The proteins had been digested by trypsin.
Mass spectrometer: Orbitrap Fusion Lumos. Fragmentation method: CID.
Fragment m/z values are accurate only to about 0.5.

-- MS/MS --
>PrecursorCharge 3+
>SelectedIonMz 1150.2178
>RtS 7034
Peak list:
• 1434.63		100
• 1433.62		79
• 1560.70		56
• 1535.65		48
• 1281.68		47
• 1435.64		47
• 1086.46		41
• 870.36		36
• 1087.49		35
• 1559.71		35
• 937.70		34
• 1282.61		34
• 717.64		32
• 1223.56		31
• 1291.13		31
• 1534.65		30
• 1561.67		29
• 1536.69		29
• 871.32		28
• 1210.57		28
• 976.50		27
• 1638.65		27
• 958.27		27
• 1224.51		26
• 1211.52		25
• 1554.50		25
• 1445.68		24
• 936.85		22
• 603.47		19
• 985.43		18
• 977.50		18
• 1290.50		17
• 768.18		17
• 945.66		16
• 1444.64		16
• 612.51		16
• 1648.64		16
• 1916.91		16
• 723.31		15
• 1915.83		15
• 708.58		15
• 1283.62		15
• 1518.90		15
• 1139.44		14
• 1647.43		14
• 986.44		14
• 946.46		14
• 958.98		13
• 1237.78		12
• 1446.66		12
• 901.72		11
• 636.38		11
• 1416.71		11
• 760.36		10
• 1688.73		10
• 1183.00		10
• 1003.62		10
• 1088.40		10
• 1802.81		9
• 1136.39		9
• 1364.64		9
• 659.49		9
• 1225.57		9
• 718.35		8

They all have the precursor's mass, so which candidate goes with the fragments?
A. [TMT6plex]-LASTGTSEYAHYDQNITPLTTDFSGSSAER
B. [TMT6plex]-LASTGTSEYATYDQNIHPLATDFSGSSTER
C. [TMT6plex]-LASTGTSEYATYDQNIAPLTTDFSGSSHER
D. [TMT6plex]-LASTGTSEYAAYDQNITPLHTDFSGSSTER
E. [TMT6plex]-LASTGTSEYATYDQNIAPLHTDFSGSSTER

[TMT6plex]-LASTGTSEYAAYDQNITPLHTDFSGSSTER, labeled D. Matched ions (b and y): 5 for A, 12 for B, 9 for C, 23 for D and 16 for E.

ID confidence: high, 99%
Labelled peaks: 636.38 [y(6)] | 723.31 [y(7)] | 870.36 [y(8)] | 985.43 [y(9)] | 1086.46 [y(10)] | 1223.56 [y(11)] | 612.51 [y(11)^2] | 1433.62 [y(13)] | 1534.65 [y(14)] | 945.66 [y(17)^2] | 659.49 [b(5)] | 760.36 [b(6)] | 976.50 [b(8)] | 1139.44 [b(9)] | 1210.57 [b(10)] | 1281.68 [b(11)] | 1444.64 [b(12)] | 1559.71 [b(13)] | 901.72 [b(15)^2] | 958.27 [b(16)^2] | 1290.50 [b(22)^2] | 1416.71 [a(12)] | 977.50 [b(8) isotope] | 986.44 [y(9) isotope] | 1087.49 [y(10) isotope] | 1211.52 [b(10) isotope] | 1224.51 [y(11) isotope] | 1282.61 [b(11) isotope]